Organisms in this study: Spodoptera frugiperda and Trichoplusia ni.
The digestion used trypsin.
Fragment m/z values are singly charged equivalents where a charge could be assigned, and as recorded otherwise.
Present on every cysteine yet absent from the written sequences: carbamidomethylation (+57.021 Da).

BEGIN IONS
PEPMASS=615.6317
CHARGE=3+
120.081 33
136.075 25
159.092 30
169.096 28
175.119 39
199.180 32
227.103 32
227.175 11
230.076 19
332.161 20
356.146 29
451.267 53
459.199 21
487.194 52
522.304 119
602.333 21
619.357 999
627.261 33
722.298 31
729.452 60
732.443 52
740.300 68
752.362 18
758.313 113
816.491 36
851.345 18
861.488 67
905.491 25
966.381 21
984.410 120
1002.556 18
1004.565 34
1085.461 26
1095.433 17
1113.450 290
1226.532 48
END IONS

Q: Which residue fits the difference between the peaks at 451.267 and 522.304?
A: Spacing 71.037 -> alanine (A), residue mass 71.037.

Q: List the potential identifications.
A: FDSHPSSPEELPAYLR, 0.99

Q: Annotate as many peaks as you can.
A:
- 175.12: y1
- 451.27: y3
- 522.30: y4
- 619.36: y5
- 732.44: y6
- 861.49: y7
- 487.19: b4
- 758.31: b7
- 984.41: b9
- 1113.45: b10
- 1226.53: b11
- 602.33: y5-NH3
- 740.30: b7-H2O
- 1095.43: b10-H2O
- 459.20: a4
- 1085.46: a10
- 169.10: int. PA
- 227.10: int. PE
- 332.16: int. PAY
- 356.15: int. PEE
- 627.26: int. PSSPEE
- 120.08: imm F
- 136.08: imm Y